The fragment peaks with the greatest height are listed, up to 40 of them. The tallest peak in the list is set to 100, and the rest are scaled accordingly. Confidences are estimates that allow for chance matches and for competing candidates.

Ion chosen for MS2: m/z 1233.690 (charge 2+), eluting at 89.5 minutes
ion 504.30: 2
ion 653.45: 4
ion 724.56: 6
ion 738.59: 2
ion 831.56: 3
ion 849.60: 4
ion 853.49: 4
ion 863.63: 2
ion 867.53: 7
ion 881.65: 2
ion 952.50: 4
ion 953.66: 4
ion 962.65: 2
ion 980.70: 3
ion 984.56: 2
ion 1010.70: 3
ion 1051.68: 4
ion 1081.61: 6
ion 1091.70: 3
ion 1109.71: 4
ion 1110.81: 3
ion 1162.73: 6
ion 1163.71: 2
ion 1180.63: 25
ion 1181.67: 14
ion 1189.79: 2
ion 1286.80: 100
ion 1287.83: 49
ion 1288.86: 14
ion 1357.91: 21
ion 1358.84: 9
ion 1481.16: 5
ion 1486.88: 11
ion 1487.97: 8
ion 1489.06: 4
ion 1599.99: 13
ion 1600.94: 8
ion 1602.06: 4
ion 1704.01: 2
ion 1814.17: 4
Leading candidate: EVVEPVTILEAPPMVVVGIVGYR
How sure: highly likely, 90%
Close rivals: none
Modifications: none | Calculated mass: 2465.3604 Da | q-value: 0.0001 | Measured neutral mass: 2465.365 Da | Residues whose order the peaks leave open: E1-V6, T7-I8, P13-V16, V17-R23
Peaks accounted for: 1189.79 [y11], 1286.80 [y12], 1357.91 [y13], 1486.88 [y14], 1599.99 [y15], 1814.17 [y17], 653.45 [b6], 867.53 [b8], 980.70 [b9], 1109.71 [b10], 1180.63 [b11], 1704.01 [b16], 849.60 [b8-18], 962.65 [b9-18], 1091.70 [b10-18], 1162.73 [b11-18], 952.50 [a9], 1081.61 [a10], 1110.81 [b10 M+1], 1181.67 [b11 M+1], 1287.83 [y12 M+1], 1358.84 [y13 M+1], 1487.97 [y14 M+1], 1600.94 [y15 M+1]

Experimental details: Material from Trypanosoma brucei brucei TREU927 was analysed. Recorded for this sample: strain: TREU927; material: affinity-purified mitoribosomal small subunit assembly intermediate. The digestion used trypsin. Note that the instrument was LTQ Orbitrap Elite. Expect fragment mass errors of up to 0.5 m/z.